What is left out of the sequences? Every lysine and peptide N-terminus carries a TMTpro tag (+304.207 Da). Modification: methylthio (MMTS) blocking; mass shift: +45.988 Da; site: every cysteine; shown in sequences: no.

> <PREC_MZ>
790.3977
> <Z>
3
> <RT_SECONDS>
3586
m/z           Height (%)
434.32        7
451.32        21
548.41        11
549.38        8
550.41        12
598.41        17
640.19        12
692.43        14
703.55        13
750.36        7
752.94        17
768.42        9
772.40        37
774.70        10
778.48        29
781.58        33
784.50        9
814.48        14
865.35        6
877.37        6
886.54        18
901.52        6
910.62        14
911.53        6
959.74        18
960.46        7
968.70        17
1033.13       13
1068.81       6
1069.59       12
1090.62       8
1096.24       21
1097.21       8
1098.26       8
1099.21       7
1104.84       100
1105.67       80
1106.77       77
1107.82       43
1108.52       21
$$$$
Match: ESQSEREEFESEFK (probable, 90%)
Explained intensity: 22% | Bonds covered: 6 of 13
Fragment matches: 451.32 = y1, 598.41 = y2, 640.19 = b8++ or y13-H2O+++, 752.94 = y9++, 778.48 = b10++, 784.50 = p-H2O+++, 814.48 = y4, 865.35 = b5, 877.37 = b12-H2O++, 886.54 = b12++, 968.70 = y13++, 1090.62 = y6

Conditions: Source species: Homo sapiens. Sample conditions: strain: neuroblastoma cell line expressing inducible ALK-BirA*; material: cells; extract: streptavidin pull-down of biotinylated proteins. Digest: trypsin. Tandem mass spectra were obtained on Orbitrap Fusion Lumos by means of CID fragmentation. Low-resolution MS/MS; allow 0.5 m/z on fragment masses.